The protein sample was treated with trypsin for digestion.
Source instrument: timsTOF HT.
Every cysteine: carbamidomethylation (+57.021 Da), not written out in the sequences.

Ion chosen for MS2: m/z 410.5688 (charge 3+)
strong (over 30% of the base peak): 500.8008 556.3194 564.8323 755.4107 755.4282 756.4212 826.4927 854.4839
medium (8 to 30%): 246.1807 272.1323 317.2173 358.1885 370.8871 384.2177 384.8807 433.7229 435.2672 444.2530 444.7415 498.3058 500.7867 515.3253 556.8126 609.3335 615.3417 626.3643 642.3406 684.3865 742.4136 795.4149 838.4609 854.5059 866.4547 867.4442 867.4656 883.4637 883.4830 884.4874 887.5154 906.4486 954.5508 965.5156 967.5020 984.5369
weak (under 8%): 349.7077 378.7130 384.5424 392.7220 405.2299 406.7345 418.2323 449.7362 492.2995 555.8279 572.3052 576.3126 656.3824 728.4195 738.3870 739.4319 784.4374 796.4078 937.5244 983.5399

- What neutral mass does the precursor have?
  1228.685 Da, from (m/z − 1.00728) × 3.

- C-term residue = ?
  It is lysine (K).

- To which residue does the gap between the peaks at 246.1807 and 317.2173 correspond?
  Subtraction gives 71.0366, which matches the residue mass of alanine (A) (71.0371).

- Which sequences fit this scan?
  TQLIRDWAVK [probable]

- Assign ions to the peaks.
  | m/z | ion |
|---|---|
| 246.18 | y2 +VK |
| 317.22 | y3 +A |
| 887.52 | y7 |
| 444.25 | y7^2 |
| 500.80 | y8^2 +L |
| 564.83 | y9^2 +Q |
| 984.54 | b8 |
| 756.42 | y6-H2O |
| 378.71 | y6-H2O^2 |
| 555.83 | y9-H2O^2 |
| 556.32 | y9-NH3^2 |
| 967.50 | b8-NH3 |
| 498.31 | LIRD internal |

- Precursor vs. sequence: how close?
  Compared with the calculated m/z (410.5715), the error amounts to -6.7 ppm.

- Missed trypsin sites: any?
  1 (after R5).

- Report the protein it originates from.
  2-aminoethylphosphonate--pyruvate transaminase (NEF87_002045, A0ABY6HQH5), residues 280 to 289.